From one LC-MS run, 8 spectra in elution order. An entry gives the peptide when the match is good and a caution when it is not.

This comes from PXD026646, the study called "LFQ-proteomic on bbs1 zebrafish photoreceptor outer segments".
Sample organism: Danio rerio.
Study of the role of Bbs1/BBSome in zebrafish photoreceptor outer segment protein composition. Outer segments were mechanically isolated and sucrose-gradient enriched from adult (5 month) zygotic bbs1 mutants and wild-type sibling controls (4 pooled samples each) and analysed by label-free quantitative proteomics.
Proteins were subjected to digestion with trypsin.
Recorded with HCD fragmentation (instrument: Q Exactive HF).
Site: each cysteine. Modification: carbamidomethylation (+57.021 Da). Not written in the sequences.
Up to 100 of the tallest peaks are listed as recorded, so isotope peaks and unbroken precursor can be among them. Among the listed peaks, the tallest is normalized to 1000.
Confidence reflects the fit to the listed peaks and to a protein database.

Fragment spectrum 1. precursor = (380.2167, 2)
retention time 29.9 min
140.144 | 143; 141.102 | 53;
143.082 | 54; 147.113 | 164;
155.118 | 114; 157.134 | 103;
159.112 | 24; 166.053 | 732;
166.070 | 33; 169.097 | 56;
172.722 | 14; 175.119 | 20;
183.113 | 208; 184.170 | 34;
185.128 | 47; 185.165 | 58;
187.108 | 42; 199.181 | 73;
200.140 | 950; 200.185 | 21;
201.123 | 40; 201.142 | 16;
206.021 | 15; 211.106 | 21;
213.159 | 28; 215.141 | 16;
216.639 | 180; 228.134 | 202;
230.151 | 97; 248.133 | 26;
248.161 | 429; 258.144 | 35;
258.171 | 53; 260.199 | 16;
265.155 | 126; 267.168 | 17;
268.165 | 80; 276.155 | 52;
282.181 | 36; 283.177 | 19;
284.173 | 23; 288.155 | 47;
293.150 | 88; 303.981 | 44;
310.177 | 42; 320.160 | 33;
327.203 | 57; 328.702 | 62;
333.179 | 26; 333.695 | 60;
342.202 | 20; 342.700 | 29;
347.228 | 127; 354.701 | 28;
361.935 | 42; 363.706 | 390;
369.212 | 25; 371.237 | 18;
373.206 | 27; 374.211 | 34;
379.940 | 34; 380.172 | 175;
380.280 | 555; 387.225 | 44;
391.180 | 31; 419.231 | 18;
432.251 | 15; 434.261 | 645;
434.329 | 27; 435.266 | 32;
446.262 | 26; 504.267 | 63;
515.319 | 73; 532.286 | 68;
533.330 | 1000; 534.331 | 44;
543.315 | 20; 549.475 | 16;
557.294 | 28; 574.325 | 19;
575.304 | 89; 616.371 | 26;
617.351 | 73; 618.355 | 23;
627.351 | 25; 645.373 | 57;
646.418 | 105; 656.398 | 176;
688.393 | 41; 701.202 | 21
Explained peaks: y1 147.113, y2 276.155, y4 504.267, y5 575.304, y5^2 288.155, y6 688.393, b2 185.128, y2-H2O 258.144, y5-H2O 557.294, a2 157.134
Sequences that fit:
* AIADLEK (confidence 0.50)
* AALLDEK (confidence 0.20)
* none of these (confidence 0.30)
Another sequence also explains some of the peaks.

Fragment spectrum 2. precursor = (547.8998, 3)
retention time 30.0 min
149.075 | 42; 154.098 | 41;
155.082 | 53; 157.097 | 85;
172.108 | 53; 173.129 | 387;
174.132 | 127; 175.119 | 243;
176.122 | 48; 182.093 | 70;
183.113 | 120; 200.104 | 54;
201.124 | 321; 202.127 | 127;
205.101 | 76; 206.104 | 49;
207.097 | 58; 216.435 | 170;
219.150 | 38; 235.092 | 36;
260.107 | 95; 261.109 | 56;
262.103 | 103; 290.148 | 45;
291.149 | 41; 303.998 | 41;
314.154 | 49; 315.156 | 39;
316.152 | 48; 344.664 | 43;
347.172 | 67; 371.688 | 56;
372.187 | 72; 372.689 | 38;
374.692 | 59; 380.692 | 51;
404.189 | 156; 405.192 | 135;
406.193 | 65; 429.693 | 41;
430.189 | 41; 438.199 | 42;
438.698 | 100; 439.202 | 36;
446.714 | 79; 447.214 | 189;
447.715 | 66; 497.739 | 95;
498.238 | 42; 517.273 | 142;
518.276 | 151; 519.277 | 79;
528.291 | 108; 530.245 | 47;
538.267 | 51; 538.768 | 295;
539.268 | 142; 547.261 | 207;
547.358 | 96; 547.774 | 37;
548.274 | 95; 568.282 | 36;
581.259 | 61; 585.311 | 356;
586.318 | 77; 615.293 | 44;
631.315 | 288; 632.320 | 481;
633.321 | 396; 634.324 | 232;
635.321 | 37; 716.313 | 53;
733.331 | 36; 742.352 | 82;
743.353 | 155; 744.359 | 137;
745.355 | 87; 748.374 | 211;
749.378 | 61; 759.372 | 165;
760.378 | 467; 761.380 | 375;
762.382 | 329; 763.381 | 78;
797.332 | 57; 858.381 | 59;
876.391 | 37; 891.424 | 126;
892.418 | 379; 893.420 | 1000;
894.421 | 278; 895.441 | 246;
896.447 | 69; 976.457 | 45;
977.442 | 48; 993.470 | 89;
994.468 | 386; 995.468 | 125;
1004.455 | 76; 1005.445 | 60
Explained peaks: y5 581.259, y7 797.332, b6 716.313, y7-CH4SO 733.331
Sequences that fit:
* THAYGWESESAM[Oxidation]EK (confidence 0.40)
* none of these (confidence 0.60)
Further peaks fit a co-eluting peptide: QAFYGPQQR (2+), giving y1 175.119, b2 200.104, b3 347.172, y4 528.291, y5 585.311, y6 748.374, y7 895.441

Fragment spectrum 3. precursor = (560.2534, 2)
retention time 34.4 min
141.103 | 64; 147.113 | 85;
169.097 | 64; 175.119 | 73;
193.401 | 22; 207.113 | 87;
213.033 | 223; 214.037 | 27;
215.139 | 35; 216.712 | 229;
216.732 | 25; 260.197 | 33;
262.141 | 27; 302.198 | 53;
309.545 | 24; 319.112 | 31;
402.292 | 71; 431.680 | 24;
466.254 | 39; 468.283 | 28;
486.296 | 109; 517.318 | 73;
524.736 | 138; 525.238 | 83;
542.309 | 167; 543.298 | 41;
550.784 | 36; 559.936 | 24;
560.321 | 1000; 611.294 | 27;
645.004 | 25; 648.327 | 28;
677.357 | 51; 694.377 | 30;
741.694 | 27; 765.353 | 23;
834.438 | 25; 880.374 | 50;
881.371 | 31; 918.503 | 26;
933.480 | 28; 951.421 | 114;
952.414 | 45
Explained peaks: y1 147.113, y5 765.353, y6 880.374, y8^2 524.736, b2 169.097, y6-H2O^2 431.680, a2 141.103, y8^2 M+1 525.238, y6 M+1 881.371
Sequences that fit:
* APADYEYYK (confidence 0.90)
Elemental formula: C53H70N10O17

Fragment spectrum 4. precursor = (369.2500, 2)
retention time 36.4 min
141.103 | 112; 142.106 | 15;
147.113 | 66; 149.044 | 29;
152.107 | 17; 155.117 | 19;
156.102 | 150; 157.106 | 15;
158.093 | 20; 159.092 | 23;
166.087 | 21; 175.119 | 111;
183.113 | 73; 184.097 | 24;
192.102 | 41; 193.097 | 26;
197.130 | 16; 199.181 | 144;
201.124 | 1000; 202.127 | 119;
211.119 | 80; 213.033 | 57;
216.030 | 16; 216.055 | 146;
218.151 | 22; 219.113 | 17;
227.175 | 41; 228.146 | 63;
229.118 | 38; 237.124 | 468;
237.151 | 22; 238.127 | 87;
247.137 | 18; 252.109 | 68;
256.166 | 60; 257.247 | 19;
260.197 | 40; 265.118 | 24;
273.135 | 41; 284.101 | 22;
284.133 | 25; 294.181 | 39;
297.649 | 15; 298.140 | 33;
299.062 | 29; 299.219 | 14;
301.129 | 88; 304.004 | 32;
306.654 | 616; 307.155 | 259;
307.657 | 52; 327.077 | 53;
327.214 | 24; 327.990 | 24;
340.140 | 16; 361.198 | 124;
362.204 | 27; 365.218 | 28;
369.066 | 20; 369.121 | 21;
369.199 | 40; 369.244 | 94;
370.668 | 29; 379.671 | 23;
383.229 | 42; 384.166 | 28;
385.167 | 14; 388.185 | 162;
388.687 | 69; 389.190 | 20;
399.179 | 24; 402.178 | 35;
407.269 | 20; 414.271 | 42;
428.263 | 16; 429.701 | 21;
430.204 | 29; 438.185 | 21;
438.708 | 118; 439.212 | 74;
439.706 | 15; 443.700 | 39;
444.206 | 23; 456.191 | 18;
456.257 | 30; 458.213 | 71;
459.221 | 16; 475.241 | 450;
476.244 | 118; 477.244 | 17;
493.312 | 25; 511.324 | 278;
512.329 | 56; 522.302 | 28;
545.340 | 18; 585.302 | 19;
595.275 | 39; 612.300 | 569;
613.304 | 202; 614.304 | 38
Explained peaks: no assignments
Sequences that fit: unidentified

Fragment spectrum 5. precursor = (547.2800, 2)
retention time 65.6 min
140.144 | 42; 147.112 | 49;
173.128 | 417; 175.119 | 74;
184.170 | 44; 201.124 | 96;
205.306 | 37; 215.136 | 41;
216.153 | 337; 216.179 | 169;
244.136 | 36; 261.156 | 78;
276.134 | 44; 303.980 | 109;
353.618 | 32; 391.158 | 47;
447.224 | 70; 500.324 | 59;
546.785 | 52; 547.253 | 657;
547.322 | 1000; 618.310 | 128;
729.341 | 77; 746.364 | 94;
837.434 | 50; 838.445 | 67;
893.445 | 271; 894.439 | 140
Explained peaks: y1 147.112, y2 261.156, y5 618.310, y6 746.364, y7 893.445, y7^2 447.224, b2 201.124, y6-NH3 729.341, a2 173.128, internal FQ 276.134
Sequences that fit:
* SLFQDLENK (confidence 0.90)
Elemental formula: C48H76N12O17

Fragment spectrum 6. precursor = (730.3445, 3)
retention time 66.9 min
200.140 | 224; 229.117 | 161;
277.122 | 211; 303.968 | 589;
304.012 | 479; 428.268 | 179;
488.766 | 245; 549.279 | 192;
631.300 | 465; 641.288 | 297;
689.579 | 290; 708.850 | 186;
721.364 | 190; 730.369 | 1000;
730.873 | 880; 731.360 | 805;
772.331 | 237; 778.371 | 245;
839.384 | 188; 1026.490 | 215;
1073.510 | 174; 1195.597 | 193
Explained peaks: y5 641.288, y6 772.331, y9 1073.510, b2 277.122
Sequences that fit:
* FESSALPAGQQTSLMEYSSR (confidence 0.60)
* none of these (confidence 0.40)

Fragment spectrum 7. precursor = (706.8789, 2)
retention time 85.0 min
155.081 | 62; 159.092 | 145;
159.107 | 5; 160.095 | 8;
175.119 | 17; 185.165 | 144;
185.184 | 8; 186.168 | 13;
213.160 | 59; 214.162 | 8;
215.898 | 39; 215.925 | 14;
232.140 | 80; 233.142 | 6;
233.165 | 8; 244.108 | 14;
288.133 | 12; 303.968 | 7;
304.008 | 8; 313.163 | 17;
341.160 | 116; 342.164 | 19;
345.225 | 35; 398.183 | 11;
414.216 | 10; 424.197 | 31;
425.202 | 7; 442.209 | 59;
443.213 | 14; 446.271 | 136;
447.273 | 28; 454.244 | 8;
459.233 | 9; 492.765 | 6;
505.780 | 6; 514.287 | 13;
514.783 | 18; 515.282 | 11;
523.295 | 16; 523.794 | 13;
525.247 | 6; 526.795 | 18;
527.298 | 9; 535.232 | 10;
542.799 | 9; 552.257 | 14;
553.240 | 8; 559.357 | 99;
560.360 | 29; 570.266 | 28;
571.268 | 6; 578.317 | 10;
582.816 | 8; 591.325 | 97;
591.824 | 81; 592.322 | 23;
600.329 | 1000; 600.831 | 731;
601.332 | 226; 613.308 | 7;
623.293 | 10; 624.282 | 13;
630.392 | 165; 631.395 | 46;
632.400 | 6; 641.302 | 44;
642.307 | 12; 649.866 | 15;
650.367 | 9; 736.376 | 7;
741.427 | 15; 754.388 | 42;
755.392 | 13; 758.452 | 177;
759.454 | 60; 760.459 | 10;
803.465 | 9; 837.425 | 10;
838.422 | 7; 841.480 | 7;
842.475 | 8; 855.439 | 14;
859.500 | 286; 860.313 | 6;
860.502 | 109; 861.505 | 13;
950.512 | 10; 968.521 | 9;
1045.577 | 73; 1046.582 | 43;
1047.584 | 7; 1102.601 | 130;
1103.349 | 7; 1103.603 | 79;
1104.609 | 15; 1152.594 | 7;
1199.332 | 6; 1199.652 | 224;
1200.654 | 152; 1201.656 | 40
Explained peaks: y1 175.119, y7 859.500, y9 1102.601, y10 1199.652, y10^2 600.329, y11^2 649.866, y7-NH3 842.475, y9-H2O^2 542.799, y10-H2O^2 591.325, y10-H2O^2 M+1 591.824, y10-H2O^2 M+2 592.322, y10^2 M+1 600.831, y10^2 M+2 601.332, y11^2 M+1 650.367, y7 M+1 860.502, y7 M+2 861.505, y9 M+1 1103.603, y9 M+2 1104.609, y10 M+1 1200.654, y10 M+2 1201.656
Sequences that fit:
* NVPENVKVKDDR (confidence 0.55)
* none of these (confidence 0.45)

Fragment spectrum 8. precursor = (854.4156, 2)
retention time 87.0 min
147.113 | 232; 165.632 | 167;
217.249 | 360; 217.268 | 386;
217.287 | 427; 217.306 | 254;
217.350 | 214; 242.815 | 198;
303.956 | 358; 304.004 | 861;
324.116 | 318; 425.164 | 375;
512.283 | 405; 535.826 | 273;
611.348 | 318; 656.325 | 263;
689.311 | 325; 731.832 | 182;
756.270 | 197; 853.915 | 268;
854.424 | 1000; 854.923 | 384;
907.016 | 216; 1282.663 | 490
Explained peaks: no assignments
Sequences that fit: no confident match